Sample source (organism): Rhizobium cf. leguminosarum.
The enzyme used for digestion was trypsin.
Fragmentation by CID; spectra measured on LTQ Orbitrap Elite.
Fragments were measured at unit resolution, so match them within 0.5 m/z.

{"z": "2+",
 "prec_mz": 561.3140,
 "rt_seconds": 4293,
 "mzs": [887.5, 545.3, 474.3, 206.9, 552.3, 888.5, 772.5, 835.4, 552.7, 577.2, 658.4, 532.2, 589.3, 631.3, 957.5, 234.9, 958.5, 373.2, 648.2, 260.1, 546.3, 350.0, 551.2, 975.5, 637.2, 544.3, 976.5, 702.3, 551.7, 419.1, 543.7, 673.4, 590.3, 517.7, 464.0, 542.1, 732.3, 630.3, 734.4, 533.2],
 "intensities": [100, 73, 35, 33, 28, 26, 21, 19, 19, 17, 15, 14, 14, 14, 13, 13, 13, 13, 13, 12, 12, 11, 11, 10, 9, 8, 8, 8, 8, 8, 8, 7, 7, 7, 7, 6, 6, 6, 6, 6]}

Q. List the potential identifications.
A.
#1 SFDNLATIIK, probability 99%

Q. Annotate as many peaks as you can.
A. y2 (260.1), y3 (373.2), y4 (474.3), y5 (545.3), y6 (658.4), y7 (772.5), y8 (887.5), y9²⁺ (517.7), b3 (350.0), b4 (464.0), b5 (577.2), b6 (648.2), b9 (975.5), b6-H2O (630.3), b6-NH3 (631.3), b7-NH3 (732.3), a2 (206.9), parent-H2O²⁺ (552.3), y5 13C (546.3), y8 13C (888.5), b9 13C (976.5)

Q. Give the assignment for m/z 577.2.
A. m/z 577.2 is identified as b5, representing the first 5 residues (SFDNL), charge 1+.

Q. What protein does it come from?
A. Probable sugar-binding periplasmic protein (A4U53_14055, A0A179BYJ2, Rhizobium leguminosarum), residues 230 to 239; number of other genes with the same peptide: 39.